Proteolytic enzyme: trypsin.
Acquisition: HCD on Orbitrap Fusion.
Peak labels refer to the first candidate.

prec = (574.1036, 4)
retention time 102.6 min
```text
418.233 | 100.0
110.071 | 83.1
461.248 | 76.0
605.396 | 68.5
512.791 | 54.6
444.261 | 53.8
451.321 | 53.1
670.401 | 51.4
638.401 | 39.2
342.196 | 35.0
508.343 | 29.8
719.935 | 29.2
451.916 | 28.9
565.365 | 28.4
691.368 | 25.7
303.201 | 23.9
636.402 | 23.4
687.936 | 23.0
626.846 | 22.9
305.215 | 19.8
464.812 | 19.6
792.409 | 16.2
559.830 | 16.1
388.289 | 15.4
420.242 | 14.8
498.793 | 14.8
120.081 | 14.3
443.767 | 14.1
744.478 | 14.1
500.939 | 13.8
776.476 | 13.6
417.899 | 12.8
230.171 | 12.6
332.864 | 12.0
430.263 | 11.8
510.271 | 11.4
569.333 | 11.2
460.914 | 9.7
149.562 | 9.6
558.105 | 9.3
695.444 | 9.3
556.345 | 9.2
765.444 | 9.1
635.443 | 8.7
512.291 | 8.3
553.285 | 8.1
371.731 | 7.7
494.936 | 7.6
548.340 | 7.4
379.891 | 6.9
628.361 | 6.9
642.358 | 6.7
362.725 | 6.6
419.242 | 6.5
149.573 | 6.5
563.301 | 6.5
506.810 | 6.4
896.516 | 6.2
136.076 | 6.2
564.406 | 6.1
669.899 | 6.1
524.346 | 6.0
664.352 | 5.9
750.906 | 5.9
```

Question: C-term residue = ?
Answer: Lysine, i.e. K.

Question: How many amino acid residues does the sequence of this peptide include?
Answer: 12 residues.

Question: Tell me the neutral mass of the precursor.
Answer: Subtract 1.00728 from the m/z and multiply the result by 4: 2292.385 Da.

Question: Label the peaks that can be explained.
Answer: 451.321: y1 +K(tmtpro) | 508.343: y2 +G | 605.396: y3 +P | 303.201: y3++ | 371.731: y4++ +H | 506.810: b3++ +(tmtpro)-K(tmtpro)QM(ox) | 556.345: b4++ +V | 670.401: b6++ +ID | 719.935: b7++ +V | 776.476: b8++ +L | 558.105: p-CH4SO++++ | 110.071: imm(H) | 305.215: tag ion

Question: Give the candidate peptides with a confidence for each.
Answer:
- (tmtpro)-K(tmtpro)QM(ox)VIDVLHPGK(tmtpro) [0.99]

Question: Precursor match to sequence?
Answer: The deviation from the calculated m/z of 574.1025 is +1.9 ppm.

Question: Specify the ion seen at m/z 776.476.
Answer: m/z 776.476 represents b8++, namely the first 8 residues (KQMVIDVL), charge 2+.